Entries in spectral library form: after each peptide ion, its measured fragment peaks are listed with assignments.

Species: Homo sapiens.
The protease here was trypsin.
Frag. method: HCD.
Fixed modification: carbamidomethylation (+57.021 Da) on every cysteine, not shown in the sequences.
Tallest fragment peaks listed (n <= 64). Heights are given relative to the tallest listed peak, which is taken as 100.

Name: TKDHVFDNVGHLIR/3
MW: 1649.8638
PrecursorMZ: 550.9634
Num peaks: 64
110.0719 17 imm(H)
120.0811 8 imm(F)
129.1026 35
149.1331 4
163.1480 3
175.1193 14 y(1)
195.0870 3 internal GH
209.1400 4 internal HV-CO
219.2112 8
225.0987 3 internal DH-CO
230.1505 8 b(2)
237.1346 8 internal HV
237.2211 8
253.0933 24 internal DH
269.6769 16 y(4)++
288.2027 11 y(2)
298.1876 16 y(5)++
345.1777 4 b(3)
347.7219 9 y(6)++
352.1610 16 internal DHV
401.2873 25 y(3)
404.7421 8 y(7)++
412.8805 11
422.2039 3 b(7)++
430.8904 8
458.8743 19
474.5833 7 y(12)+++
474.8631 13
476.8842 8
479.2244 15 b(8)++
482.2323 7 b(4)
490.9552 3
492.8796 7
496.9941 7
504.8644 4
507.9732 4
509.9926 12
514.7583 4
520.9997 3
522.8768 4
528.7552 7 b(9)++
535.7918 8 y(9)++
536.2909 10 y(9)++ iso1
538.3477 24 y(4)
544.9635 3 parent-H2O+++
545.2892 12 parent-NH3+++
581.3037 9 b(5)
585.3255 9 y(10)++
595.3685 100 y(5)
605.3492 7
653.8568 14 y(11)++
694.4386 9 y(6)
702.8591 7 y(12)-NH3++
711.3680 17 y(12)++
808.4794 12 y(7)
843.3956 3 b(7)
844.4061 4
923.5084 12 y(8)
924.5001 4
940.4293 3
957.4426 20 b(8)
1070.5751 22 y(9)
1114.5485 3
1169.6344 13 y(10)
Certainty: very high